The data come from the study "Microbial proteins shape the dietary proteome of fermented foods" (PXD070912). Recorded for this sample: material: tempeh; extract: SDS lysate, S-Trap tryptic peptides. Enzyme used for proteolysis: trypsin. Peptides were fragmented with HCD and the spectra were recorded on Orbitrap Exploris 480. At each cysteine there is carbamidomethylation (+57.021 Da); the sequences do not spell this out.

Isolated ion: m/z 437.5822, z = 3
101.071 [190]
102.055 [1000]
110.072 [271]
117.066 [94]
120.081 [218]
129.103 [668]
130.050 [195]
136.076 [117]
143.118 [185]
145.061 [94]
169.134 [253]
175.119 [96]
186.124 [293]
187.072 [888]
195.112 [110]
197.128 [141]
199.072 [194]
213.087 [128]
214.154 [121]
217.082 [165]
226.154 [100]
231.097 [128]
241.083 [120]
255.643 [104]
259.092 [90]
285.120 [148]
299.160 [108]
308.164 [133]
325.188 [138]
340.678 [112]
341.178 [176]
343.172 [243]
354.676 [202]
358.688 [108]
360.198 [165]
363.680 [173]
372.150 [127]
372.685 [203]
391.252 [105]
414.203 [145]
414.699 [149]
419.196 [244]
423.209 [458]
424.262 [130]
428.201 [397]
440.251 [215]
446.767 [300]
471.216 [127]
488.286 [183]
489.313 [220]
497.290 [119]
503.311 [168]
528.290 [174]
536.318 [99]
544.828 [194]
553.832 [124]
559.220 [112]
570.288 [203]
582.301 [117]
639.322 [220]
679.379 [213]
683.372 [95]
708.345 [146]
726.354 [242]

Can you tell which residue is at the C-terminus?
Glycine (G)

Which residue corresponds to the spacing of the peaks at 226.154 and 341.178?
The distance between the peaks is 115.024, which fits the residue mass of aspartate (D), 115.027.

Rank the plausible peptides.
{"KPDVKPVQITEG": "99%"}

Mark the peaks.
  101.071 immonium Q
  102.055 immonium E
  187.072 y2-H2O
  226.154 b2
  341.178 b3
  440.251 b4
  446.767 b8²⁺
  503.311 b9²⁺
  544.828 b10-H2O²⁺
  553.832 b10²⁺
  726.354 y7-NH3

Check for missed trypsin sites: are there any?
The peptide contains none.

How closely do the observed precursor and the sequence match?
The deviation from the calculated m/z of 437.5820 is +0.5 ppm.

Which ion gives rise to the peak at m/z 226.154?
Identity of m/z 226.154: b2 - the first 2 residues (KP), charge 1+.

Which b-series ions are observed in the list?
b2, b3, b4, b8, b9 and b10.